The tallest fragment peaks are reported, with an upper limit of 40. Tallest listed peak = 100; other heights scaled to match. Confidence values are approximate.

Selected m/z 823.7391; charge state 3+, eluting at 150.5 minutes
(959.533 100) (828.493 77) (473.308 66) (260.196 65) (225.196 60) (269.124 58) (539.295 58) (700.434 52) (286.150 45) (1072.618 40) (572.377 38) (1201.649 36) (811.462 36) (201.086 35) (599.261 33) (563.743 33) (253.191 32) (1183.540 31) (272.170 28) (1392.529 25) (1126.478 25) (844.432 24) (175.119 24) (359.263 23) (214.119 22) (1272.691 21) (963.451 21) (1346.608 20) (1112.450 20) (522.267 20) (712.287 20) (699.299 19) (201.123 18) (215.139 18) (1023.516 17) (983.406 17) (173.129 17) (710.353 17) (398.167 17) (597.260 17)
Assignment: [+43.0058]-KNPGVGNGDDEAAELMQQVNVLK
Confidence: 0.99
Competing matches: -
Chemical formula: C102H169N31O38S
Calculated mass: 2468.1966 Da
Precursor mass error: -0.4 ppm
Protein match: Microtubule-associated protein RP/EB family member 1 (MAPRE1, Q15691)
Residues whose order the peaks leave open: K1-N2, P3-V5, G6-N7, G8-E11, L22-K23
Ion assignments:
(959.533 100)(y8) (828.493 77)(y7) (473.308 66)(y4) (260.196 65)(y2) (225.196 60)(?) (269.124 58)(b2-NH3) (539.295 58)(b5) (700.434 52)(y6) (286.150 45)(b2) (1072.618 40)(y9) (572.377 38)(y5) (1201.649 36)(y10) (811.462 36)(y7-NH3) (201.086 35)(int(EA)) (599.261 33)(b12++) (563.743 33)(b11++) (253.191 32)(?) (1183.540 31)(?) (272.170 28)(?) (1392.529 25)(?) (1126.478 25)(b11) (844.432 24)(?) (175.119 24)(?) (359.263 23)(y3) (214.119 22)(int(VN)) (1272.691 21)(y11) (963.451 21)(?) (1346.608 20)(?) (1112.450 20)(?) (522.267 20)(b5-NH3) (712.287 20)(?) (699.299 19)(b14++) (201.123 18)(?) (215.139 18)(?) (1023.516 17)(?) (983.406 17)(?) (173.129 17)(?) (710.353 17)(b7) (398.167 17)(?) (597.260 17)(?)

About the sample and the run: The sample was prepared from Homo sapiens. Conditions of this sample: strain: LoVo. Enzyme used for proteolysis: trypsin. MS/MS fragmentation: HCD.